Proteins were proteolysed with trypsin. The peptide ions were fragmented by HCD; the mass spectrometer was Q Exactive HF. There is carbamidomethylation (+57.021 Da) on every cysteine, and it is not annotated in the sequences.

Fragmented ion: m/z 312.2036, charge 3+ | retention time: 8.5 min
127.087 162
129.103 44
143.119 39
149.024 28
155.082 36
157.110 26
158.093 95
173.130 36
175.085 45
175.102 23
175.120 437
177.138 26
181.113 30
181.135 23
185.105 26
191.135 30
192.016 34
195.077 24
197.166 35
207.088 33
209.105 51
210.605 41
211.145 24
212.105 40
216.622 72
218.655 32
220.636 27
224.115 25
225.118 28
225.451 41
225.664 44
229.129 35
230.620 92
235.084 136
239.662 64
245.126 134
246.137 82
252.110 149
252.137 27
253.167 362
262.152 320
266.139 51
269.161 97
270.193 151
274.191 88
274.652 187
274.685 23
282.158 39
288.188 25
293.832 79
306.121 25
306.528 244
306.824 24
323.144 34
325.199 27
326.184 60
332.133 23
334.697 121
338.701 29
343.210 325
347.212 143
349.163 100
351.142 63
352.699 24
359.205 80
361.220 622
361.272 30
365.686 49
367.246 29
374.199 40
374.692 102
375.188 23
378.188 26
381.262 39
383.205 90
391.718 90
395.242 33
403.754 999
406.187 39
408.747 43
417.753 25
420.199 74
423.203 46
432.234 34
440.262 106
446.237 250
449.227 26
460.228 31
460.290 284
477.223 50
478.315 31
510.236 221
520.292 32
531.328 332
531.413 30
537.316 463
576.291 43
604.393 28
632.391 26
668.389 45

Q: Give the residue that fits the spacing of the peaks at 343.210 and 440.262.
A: Spacing 97.052 -> proline (P), residue mass 97.053.

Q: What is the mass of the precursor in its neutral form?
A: It comes to 933.589 Da, via (m/z − 1.00728) × 3.

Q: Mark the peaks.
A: y1 +R (175.12) | y3 +PA (343.21) | y4 +P (440.26) | y4++ (220.64) | y5 +P (537.32) | y5++ (269.16) | y6++ +R (347.21) | y7++ +L (403.75) | y1-H2O (157.11) | y1-NH3 (158.09) | y2-NH3 (229.13) | y3-H2O (325.20) | y3-NH3 (326.18) | y5-NH3 (520.29) | y6-NH3++ (338.70) | y7-NH3++ (395.24) | b3-NH3 (381.26) | b3-NH3++ (191.14) | b4-NH3 (478.32) | b4-NH3++ (239.66) | b5-NH3++ (288.19) | precursor-NH3+++ (306.53) | int. LRP (367.25)

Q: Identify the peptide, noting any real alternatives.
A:
* KLRPPPAR | 99%

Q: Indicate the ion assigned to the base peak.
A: The peak at m/z 403.754 is the ion y7++, which here means the last 7 residues (LRPPPAR), charge 2+.

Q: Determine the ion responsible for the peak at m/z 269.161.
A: m/z 269.161 is identified as y5++, representing the last 5 residues (PPPAR), charge 2+.